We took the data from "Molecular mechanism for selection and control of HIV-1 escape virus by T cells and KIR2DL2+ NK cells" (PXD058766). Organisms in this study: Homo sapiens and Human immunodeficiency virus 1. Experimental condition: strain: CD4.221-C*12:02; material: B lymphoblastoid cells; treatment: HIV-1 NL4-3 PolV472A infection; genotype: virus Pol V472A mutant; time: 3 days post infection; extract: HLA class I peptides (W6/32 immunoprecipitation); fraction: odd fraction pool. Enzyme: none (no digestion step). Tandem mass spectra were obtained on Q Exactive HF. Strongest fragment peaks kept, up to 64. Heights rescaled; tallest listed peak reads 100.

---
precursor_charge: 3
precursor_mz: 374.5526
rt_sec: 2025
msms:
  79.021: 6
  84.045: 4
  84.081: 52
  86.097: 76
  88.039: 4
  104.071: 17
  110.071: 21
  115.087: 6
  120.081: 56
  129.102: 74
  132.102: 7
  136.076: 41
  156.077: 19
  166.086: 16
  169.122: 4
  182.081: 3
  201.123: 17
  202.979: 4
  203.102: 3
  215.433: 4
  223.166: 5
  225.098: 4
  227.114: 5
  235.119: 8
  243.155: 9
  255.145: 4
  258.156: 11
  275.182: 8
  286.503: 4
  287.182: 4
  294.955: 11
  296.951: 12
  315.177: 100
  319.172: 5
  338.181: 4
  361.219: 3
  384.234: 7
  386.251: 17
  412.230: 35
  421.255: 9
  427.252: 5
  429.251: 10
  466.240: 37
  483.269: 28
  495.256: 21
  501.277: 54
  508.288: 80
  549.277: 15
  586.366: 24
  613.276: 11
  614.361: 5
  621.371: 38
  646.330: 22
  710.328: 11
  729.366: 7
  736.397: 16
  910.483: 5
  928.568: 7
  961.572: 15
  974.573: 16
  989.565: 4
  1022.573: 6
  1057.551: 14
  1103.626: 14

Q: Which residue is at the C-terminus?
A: Phenylalanine, symbol F.

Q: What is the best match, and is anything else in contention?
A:
  RTKDLSRVF	0.99

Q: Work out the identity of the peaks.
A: immonium K-17 at 84.081, immonium L/I at 86.097, immonium D at 88.039, immonium F at 120.081, y1 at 166.086, b2 at 258.156, b3 at 386.251, y3 at 421.255, b7^2 at 429.251, y8^2 at 483.269, b4 at 501.277, y4 at 508.288, a5 at 586.366, b5 at 614.361, y5 at 621.371, y6 at 736.397

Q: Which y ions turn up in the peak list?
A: y1, y3, y4, y5, y6 and y8.